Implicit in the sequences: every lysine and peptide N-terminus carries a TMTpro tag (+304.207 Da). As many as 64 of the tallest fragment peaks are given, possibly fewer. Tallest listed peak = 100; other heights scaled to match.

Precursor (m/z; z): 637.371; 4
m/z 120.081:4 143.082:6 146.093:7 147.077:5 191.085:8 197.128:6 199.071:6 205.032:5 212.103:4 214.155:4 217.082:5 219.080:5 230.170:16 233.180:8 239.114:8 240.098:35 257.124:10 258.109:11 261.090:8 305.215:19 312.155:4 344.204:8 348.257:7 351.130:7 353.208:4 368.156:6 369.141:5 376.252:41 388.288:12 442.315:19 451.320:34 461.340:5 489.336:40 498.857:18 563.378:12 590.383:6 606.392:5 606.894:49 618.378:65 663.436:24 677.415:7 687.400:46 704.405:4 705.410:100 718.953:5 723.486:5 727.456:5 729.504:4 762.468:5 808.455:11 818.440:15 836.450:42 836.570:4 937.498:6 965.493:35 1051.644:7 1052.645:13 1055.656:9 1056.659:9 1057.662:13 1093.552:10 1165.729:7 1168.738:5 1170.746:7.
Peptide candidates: {"AIESMEQQLSELKK": 0.99}
Modified residues: only the fixed ones
Calculated monoisotopic mass: 2545.4607 Da
Bonds covered: 13 of 13
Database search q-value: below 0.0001
Source protein: Nucleoprotein TPR (TPR, P12270)
Residues: 1025-1038
Organism: Homo sapiens
Measured neutral mass: 2545.455 Da
Fragment assignments: 705.410 b4 | 618.378 b3 | 606.894 y5^2 | 687.400 b4-H2O | 836.450 b5 | 376.252 b1 | 489.336 b2 | 965.493 b6 | 240.098 int EQ-H2O | 451.320 y1 | 663.436 y6^2 | 442.315 y2^2 | 305.215 intact tag | 498.857 y3^2 | 818.440 b5-H2O | 563.378 y4^2 | 808.455 a5 | 258.109 int EQ | 1093.552 b7 | 257.124 int QQ | 191.085 int SM-CO | 261.090 int ME | 677.415 a4 | 348.257 a1 | 199.071 int ES-H2O | 590.383 a3 | 937.498 a6 | 718.953 y7-NH3^2 | 461.340 a2 | 762.468 int SELK | 217.082 int ES | 219.080 int SM

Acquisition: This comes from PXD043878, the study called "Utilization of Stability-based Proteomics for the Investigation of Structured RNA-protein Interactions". The sample under study is from Homo sapiens. Sample details: strain: LNCaP; material: nuclear lysate. Protease used: trypsin. Instrument and fragmentation method: Orbitrap Exploris 480, HCD.